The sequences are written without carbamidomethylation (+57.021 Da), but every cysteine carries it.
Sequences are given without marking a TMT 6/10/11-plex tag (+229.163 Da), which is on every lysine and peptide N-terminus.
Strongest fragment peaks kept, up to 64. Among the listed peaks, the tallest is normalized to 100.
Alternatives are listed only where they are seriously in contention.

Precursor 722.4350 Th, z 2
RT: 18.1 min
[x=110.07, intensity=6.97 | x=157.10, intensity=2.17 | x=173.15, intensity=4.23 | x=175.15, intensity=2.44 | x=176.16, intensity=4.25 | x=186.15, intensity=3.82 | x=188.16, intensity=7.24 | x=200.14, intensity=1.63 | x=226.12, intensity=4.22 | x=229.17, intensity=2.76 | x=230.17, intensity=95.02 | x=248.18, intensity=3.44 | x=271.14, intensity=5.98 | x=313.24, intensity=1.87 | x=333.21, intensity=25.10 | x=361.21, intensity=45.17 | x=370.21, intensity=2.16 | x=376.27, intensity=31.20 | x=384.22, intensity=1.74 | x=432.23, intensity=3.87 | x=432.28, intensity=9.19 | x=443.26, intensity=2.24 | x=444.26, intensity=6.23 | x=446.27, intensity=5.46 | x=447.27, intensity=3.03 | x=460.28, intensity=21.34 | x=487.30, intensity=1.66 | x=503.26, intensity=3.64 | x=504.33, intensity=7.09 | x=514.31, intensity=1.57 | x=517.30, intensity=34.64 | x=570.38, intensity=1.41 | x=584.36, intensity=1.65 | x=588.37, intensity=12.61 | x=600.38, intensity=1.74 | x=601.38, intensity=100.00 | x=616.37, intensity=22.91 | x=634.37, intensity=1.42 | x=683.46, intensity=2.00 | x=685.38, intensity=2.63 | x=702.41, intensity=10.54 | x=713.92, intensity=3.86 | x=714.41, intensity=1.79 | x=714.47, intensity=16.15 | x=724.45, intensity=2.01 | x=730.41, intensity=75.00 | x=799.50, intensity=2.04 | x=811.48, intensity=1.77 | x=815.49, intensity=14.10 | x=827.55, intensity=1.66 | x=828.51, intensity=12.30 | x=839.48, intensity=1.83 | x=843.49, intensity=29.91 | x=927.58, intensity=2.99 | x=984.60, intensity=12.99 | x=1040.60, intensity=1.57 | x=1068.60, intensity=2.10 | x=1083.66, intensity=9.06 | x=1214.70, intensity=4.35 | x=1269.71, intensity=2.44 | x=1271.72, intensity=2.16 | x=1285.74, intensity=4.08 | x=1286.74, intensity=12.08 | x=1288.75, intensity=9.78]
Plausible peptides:
#1 MVGVNLPQK	0.99
PTMs: only the fixed ones; Mass error: -9.0 ppm; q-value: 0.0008; Termini: one end was not made by the enzyme; Order taken from the database: none
Peak annotations:
[x=110.07, intensity=6.97, ion=n/a | x=157.10, intensity=2.17, ion=int(VG) | x=173.15, intensity=4.23, ion=n/a | x=175.15, intensity=2.44, ion=n/a | x=176.16, intensity=4.25, ion=n/a | x=186.15, intensity=3.82, ion=n/a | x=188.16, intensity=7.24, ion=n/a | x=200.14, intensity=1.63, ion=n/a | x=226.12, intensity=4.22, ion=int(PQ) | x=229.17, intensity=2.76, ion=n/a | x=230.17, intensity=95.02, ion=intact tag | x=248.18, intensity=3.44, ion=n/a | x=271.14, intensity=5.98, ion=int(GVN) | x=313.24, intensity=1.87, ion=n/a | x=333.21, intensity=25.10, ion=a1 | x=361.21, intensity=45.17, ion=b1 | x=370.21, intensity=2.16, ion=int(VGVN) | x=376.27, intensity=31.20, ion=y1 | x=384.22, intensity=1.74, ion=int(GVNL) | x=432.23, intensity=3.87, ion=n/a | x=432.28, intensity=9.19, ion=a2 | x=443.26, intensity=2.24, ion=n/a | x=444.26, intensity=6.23, ion=n/a | x=446.27, intensity=5.46, ion=n/a | x=447.27, intensity=3.03, ion=n/a | x=460.28, intensity=21.34, ion=b2 | x=487.30, intensity=1.66, ion=y2-17 | x=503.26, intensity=3.64, ion=n/a | x=504.33, intensity=7.09, ion=y2 | x=514.31, intensity=1.57, ion=n/a | x=517.30, intensity=34.64, ion=b3 | x=570.38, intensity=1.41, ion=n/a | x=584.36, intensity=1.65, ion=y3-17 | x=588.37, intensity=12.61, ion=a4 | x=600.38, intensity=1.74, ion=n/a | x=601.38, intensity=100.00, ion=y3 | x=616.37, intensity=22.91, ion=b4 | x=634.37, intensity=1.42, ion=n/a | x=683.46, intensity=2.00, ion=n/a | x=685.38, intensity=2.63, ion=n/a | x=702.41, intensity=10.54, ion=a5 | x=713.92, intensity=3.86, ion=prec-17^2+ | x=714.41, intensity=1.79, ion=n/a | x=714.47, intensity=16.15, ion=y4 | x=724.45, intensity=2.01, ion=n/a | x=730.41, intensity=75.00, ion=b5 | x=799.50, intensity=2.04, ion=n/a | x=811.48, intensity=1.77, ion=y5-17 | x=815.49, intensity=14.10, ion=a6 | x=827.55, intensity=1.66, ion=n/a | x=828.51, intensity=12.30, ion=y5 | x=839.48, intensity=1.83, ion=n/a | x=843.49, intensity=29.91, ion=b6 | x=927.58, intensity=2.99, ion=y6 | x=984.60, intensity=12.99, ion=y7 | x=1040.60, intensity=1.57, ion=a8 | x=1068.60, intensity=2.10, ion=b8 | x=1083.66, intensity=9.06, ion=y8 | x=1214.70, intensity=4.35, ion=n/a | x=1269.71, intensity=2.44, ion=n/a | x=1271.72, intensity=2.16, ion=n/a | x=1285.74, intensity=4.08, ion=n/a | x=1286.74, intensity=12.08, ion=n/a | x=1288.75, intensity=9.78, ion=n/a]

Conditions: Digestion: trypsin. Fragmentation by HCD.